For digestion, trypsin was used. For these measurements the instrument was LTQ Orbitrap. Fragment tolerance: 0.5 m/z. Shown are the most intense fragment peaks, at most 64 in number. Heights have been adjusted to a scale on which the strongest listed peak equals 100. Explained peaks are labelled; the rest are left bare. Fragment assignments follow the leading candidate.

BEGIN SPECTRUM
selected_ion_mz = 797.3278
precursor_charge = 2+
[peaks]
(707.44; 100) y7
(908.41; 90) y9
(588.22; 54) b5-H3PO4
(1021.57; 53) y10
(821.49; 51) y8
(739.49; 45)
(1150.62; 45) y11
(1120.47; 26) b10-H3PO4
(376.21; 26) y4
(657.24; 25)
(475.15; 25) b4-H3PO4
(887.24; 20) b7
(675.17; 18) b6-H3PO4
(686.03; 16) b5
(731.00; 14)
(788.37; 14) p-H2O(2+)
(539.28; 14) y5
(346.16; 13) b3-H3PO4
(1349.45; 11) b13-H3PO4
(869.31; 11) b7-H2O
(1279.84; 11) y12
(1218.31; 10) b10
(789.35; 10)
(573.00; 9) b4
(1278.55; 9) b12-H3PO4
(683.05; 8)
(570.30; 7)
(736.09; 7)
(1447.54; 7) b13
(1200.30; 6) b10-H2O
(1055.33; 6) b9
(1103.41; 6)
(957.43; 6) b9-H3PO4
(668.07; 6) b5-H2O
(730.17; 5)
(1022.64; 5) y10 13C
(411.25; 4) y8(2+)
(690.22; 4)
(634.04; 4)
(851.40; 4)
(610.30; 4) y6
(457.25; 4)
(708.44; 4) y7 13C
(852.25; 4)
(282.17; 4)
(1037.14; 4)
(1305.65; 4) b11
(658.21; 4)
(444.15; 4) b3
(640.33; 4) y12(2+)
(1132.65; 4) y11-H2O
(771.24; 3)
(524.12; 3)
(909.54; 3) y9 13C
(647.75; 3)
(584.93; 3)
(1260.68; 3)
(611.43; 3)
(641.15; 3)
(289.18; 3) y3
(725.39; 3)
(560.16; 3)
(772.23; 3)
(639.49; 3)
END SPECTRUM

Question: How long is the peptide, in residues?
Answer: Residue count: 14.

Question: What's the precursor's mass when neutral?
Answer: The m/z less the proton mass (1.00728), all multiplied by 2, is 1592.641 Da.

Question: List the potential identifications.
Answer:
  S[Phospho]M[Oxidation]EELSNPAYSAAK, almost certain